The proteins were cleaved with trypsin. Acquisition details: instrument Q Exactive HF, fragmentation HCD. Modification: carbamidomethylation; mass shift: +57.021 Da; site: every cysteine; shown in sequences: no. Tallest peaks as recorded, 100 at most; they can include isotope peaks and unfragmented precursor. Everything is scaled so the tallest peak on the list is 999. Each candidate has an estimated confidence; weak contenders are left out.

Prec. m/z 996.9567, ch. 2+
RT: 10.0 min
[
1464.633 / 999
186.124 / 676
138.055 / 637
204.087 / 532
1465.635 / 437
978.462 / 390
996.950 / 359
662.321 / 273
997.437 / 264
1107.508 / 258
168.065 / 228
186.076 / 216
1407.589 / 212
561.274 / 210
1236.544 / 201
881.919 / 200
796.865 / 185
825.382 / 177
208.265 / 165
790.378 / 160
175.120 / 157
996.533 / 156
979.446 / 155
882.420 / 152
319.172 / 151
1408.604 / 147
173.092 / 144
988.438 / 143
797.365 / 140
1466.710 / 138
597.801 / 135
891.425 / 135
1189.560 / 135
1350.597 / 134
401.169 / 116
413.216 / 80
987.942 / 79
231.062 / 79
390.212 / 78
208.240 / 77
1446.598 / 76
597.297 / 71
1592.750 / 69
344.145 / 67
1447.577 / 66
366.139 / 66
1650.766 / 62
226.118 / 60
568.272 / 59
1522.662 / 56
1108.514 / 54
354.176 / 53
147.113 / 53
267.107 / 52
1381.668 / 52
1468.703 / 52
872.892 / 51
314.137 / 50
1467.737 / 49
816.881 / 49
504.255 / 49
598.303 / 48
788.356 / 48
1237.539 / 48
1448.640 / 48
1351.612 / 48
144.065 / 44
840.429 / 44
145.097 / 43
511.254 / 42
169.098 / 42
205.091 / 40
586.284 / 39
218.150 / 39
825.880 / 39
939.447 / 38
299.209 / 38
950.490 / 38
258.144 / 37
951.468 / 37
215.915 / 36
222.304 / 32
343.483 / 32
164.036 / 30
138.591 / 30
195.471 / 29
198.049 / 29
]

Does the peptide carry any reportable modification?
No, there is none to report.

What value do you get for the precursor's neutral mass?
The value is 1991.899 Da, the product of (m/z − 1.00728) and 2.

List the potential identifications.
DDLGKGGNEESTQTGNAGSR, very strong, 99%

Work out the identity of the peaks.
y15 (1464.633), int(GK) (186.124), y15 13C (1465.635), y10 (978.462), precursor²⁺ (996.950), y7 (662.321), y11 (1107.508), y14 (1407.589), y6 (561.274), y12 (1236.544), y18²⁺ (881.919), y16²⁺ (796.865), y17²⁺ (825.382), y8 (790.378), y1 (175.120), y18²⁺ 13C (882.420), y3 (319.172), y14 13C (1408.604), precursor-NH3²⁺ (988.438), y16²⁺ 13C (797.365), y9 (891.425), y13 (1350.597), b4 (401.169), precursor-H2O²⁺ (987.942), b2 (231.062), y4 (390.212), y15-H2O (1446.598), y16 (1592.750), b3 (344.145), y15-NH3 (1447.577), b6-H2O (568.272), y11 13C (1108.514), y17-NH3²⁺ (816.881), y5 (504.255), y16-NH3²⁺ (788.356), y12 13C (1237.539), b5-H2O (511.254), b6 (586.284), y17²⁺ 13C (825.880), y19²⁺ (939.447), int(LGK) (299.209)

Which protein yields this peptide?
Superoxide dismutase [Cu-Zn] (A0ABI7XFG6), residues 191 to 210; the same sequence is also encoded elsewhere (other genes: 3).

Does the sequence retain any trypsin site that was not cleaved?
Yes: after K5 (1 in all).

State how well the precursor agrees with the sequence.
The theoretical m/z is 996.9463, which gives an error of +10.4 ppm.

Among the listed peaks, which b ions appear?
b2, b3, b4 and b6.